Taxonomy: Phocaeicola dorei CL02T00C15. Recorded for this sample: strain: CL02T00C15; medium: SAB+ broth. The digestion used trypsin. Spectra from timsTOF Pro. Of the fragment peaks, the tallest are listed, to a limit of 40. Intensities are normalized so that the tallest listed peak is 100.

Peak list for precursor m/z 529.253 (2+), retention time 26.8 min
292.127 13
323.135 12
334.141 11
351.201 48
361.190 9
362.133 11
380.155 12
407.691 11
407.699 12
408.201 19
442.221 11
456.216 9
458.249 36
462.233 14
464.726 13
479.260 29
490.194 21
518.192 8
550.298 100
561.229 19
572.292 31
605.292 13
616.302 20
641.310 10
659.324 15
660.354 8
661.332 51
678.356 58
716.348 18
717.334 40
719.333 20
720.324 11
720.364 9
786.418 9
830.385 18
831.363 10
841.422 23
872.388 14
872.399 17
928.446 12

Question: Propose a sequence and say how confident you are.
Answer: ESYQAQFGK
Estimated confidence: firm, 99%

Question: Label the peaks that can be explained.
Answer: 351.20 y(3)+ | 479.26 y(4)+ | 550.30 y(5)+ | 678.36 y(6)+ | 841.42 y(7)+ | 928.45 y(8)+ | 464.73 y(8)++ | 462.23 y(4)-NH3+ | 661.33 y(6)-NH3+ | 456.22 y(8)-NH3++ | 362.13 b(3)-H2O+ | 490.19 b(4)-H2O+ | 561.23 b(5)-H2O+ | 292.13 internal-YQ
Further peaks fit a co-eluting peptide: EPNGSNPWR/2 at m/z 528.75, with 458.25 y(3)+ | 572.29 y(4)+ | 659.32 y(5)+ | 716.35 y(6)+ | 830.39 y(7)+